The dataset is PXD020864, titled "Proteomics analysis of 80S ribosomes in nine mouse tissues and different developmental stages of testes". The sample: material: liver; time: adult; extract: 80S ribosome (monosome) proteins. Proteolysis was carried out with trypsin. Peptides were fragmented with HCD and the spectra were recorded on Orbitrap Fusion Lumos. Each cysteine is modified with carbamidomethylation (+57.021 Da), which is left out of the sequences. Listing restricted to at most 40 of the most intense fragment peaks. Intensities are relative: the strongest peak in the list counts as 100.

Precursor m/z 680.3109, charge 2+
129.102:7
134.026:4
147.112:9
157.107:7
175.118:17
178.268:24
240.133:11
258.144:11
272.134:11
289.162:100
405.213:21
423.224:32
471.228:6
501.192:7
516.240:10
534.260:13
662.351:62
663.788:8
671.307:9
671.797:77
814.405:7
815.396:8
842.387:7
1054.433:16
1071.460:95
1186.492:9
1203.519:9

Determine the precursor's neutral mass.
1358.607 Da, where the mass equals 2 times (m/z − 1.00728).

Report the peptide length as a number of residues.
A total of 11 residues.

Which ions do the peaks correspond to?
y1: 175.118
y2: 289.162
y10: 1203.519
b4: 471.228
b7: 842.387
b9: 1071.460
y1-H2O: 157.107
y2-NH3: 272.134
y10-NH3: 1186.492
b9-NH3: 1054.433
parent-H2O++: 671.307
parent-NH3++: 671.797

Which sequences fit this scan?
RGEQQGWNDNR
Match probability: 99%

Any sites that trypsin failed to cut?
After R1; 1 in total.

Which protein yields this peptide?
Intracellular hyaluronan-binding protein 4 (Habp4, Q9JKS5), residues 123 to 133.